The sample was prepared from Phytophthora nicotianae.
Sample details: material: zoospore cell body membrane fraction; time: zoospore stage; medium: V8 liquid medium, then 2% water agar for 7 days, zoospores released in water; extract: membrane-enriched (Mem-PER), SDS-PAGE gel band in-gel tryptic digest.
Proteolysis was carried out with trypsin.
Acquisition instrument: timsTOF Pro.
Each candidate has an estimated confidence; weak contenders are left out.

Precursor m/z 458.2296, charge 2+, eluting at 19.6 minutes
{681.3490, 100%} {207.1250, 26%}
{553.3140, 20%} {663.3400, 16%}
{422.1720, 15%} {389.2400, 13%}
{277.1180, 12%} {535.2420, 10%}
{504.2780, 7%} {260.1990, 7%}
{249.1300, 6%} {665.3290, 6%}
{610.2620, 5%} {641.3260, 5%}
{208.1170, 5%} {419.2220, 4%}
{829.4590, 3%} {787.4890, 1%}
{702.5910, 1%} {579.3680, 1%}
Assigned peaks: y2 260.1990 | y3 389.2400 | y5 681.3490 | y5-H2O 663.3400 | internal-FE 277.1180 | internal-EYEL 535.2420
Possible sequences:
  SFEYELK	fairly high
Bonds covered: 3 of 6; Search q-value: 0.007; Order not shown by the fragments: S1-F2, E3-Y4, L6-K7